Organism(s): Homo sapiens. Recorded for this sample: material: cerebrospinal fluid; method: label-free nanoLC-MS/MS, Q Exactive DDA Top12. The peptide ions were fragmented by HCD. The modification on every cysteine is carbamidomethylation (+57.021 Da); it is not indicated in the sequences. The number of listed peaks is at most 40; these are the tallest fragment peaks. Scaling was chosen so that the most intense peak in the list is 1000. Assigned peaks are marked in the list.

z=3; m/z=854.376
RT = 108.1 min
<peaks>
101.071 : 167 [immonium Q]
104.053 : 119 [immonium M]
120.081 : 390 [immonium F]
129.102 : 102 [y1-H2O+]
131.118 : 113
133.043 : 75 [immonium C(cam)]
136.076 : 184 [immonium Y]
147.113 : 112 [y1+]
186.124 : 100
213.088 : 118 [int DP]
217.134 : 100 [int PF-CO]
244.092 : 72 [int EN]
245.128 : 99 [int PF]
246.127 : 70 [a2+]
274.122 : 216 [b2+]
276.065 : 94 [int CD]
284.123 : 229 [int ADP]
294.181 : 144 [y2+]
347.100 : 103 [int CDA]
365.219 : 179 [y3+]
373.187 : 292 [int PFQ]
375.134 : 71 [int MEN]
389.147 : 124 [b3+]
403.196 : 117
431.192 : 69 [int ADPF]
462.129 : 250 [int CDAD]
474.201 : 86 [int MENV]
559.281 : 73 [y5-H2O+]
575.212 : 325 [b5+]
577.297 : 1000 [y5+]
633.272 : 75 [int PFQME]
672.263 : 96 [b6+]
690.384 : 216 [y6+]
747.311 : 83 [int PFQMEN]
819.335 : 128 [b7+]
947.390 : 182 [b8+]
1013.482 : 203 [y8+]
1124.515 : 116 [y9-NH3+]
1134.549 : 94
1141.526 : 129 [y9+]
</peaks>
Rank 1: ICDADPFQMENVQCYLPDAFK (prob. 99%)
Molecular formula: C112H165N27O36S3
Calculated mass: 2560.1073 Da
Cleavages seen: 13 of 20
Neutral mass: 2560.106 Da
Residues whose order the peaks leave open: I1-C2, A4-D5, M9-V12, C14-Y15, P17-D18